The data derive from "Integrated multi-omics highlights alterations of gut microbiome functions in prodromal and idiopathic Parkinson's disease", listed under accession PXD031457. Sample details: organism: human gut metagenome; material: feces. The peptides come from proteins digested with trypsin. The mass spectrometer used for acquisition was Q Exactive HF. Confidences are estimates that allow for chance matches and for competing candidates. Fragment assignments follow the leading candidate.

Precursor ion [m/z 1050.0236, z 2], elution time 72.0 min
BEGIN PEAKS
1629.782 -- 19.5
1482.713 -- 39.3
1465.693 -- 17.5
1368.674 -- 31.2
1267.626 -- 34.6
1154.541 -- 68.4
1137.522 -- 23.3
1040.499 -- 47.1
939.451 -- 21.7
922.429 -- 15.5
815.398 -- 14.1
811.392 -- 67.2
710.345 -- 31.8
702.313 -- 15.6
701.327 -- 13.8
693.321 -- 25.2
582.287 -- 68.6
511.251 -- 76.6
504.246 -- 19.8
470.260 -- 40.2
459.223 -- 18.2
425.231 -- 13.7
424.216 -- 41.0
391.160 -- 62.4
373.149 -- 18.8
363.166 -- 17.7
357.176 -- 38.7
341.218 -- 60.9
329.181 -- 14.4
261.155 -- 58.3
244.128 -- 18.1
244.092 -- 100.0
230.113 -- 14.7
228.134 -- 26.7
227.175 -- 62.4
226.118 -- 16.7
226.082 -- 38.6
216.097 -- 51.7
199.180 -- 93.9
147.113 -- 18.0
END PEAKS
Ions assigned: 147.113: y1 | 199.180: a2 | 216.097: internal-NT | 226.082: internal-NE-H2O | 227.175: b2 | 228.134: internal-IN | 230.113: internal-TQ | 244.092: internal-NE | 244.128: y2-NH3 | 261.155: y2 | 329.181: internal-NTL | 341.218: b3 | 357.176: internal-INE | 363.166: internal-FNT | 373.149: internal-NEF-H2O | 391.160: internal-NEF | 424.216: y3 | 470.260: b4 | 504.246: internal-INEF | 511.251: y4 | 582.287: y5 | 693.321: y6-NH3 | 710.345: y6 | 811.392: y7 | 815.398: y14++ | 922.429: y8-NH3 | 939.451: y8 | 1040.499: y9 | 1137.522: y10-NH3 | 1154.541: y10 | 1267.626: y11 | 1368.674: y12 | 1465.693: y13-NH3 | 1482.713: y13 | 1629.782: y14
Match: IINEFNTLNTQTQASYNK (99%)
Calculated monoisotopic mass: 2098.0331 Da | Matched intensity: 95% | Cleavages seen: 16 of 17 | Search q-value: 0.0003 | Residues the ladder does not order: none